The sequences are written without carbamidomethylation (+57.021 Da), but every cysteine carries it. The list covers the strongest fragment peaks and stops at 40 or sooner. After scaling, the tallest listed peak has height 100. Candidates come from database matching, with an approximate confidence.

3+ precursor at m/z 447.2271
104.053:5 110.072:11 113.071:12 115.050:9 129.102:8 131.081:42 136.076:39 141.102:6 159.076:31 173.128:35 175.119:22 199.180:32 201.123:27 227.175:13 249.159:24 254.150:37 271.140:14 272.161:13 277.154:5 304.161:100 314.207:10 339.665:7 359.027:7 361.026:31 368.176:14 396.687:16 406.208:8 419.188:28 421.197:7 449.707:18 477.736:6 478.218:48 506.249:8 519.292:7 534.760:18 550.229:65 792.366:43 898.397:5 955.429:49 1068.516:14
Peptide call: ASLLYK[GG]MDER
Confidence: confident, 99%
Modified residues: a diglycine remnant of ubiquitin on K6
Formula: C57H94N16O19S
Precursor error: -0.5 ppm
From protein: E3 ubiquitin-protein ligase RNF213 (Rnf213, E9Q555)
Protein positions: 1436-1445
Organism: Mus musculus
Specificity: one end was not made by the enzyme
Residues the ladder does not order: A1-S2
Fragment matches:
175.12,y1
304.16,y2
419.19,y3
550.23,y4
792.37,y5
396.69,y5²⁺
955.43,y6
478.22,y6²⁺
1068.52,y7
534.76,y7²⁺
159.08,b2
272.16,b3
254.15,b3-H2O
131.08,a2
173.13,internal SL-CO
199.18,internal LL-CO
201.12,internal SL
227.18,internal LL
249.16,internal LY-CO
277.15,internal LY
314.21,internal SLL
406.21,internal YK[GG]
519.29,internal LYK[GG]
104.05,immonium M
136.08,immonium Y

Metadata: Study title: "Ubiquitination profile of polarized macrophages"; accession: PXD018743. Sample species: Mus musculus. The sample: material: macrophages; treatment: lipopolysaccharide; extract: K-ε-GG ubiquitin remnant peptide enrichment. Protein digestion was performed with trypsin. How were the spectra acquired? On Q Exactive, using HCD.